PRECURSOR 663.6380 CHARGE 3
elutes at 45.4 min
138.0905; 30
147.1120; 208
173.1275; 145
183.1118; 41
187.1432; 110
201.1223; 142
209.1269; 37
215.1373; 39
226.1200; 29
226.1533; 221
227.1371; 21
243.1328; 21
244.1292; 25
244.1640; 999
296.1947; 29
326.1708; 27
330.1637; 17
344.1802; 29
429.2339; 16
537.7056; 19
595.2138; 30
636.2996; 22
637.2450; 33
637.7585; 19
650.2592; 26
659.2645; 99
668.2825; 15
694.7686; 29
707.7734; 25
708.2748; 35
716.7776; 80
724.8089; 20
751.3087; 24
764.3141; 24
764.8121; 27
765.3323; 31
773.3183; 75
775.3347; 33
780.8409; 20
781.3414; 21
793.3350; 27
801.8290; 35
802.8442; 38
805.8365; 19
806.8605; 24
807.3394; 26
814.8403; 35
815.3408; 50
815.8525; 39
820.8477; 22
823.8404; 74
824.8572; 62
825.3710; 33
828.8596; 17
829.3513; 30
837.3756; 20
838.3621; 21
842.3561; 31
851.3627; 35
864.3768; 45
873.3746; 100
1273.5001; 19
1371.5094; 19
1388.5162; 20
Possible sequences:
1. VTIDKDNSTIVEGYGDPK plus a calcium ion in place of two protons (+37.947 Da), site not determined (tentative)
Ion assignments: {"147.1120": "y1", "244.1640": "y2", "636.2996": "y6", "765.3323": "y7", "780.8409": "y14(2+)", "838.3621": "y15(2+)", "201.1223": "b2", "429.2339": "b4", "815.8525": "b15(2+)", "873.3746": "b16(2+)", "226.1533": "y2-H2O", "227.1371": "y2-NH3", "708.2748": "y13-NH3(2+)", "829.3513": "y15-H2O(2+)", "183.1118": "b2-H2O", "296.1947": "b3-H2O", "806.8605": "b15-H2O(2+)", "807.3394": "b15-NH3(2+)", "864.3768": "b16-H2O(2+)", "173.1275": "a2", "187.1432": "internal-TI-CO", "215.1373": "internal-TI", "244.1292": "internal-DK", "330.1637": "internal-TID", "781.3414": "y14(2+) iso1"}

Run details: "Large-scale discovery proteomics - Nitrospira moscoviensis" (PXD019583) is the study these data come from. This one is from Nitrospira moscoviensis. Recorded for this sample: run type: fraction series; strain: M-1; genome: NZ_CP011801.1; material: cells; medium: NOB mineral salts medium with nitrite; setting: membrane bioreactor, steady state; extract: soluble protein fraction, high pH reversed-phase fractionated; fraction: high pH fraction 2. Digestion protease: trypsin. Instrument of acquisition: Q Exactive.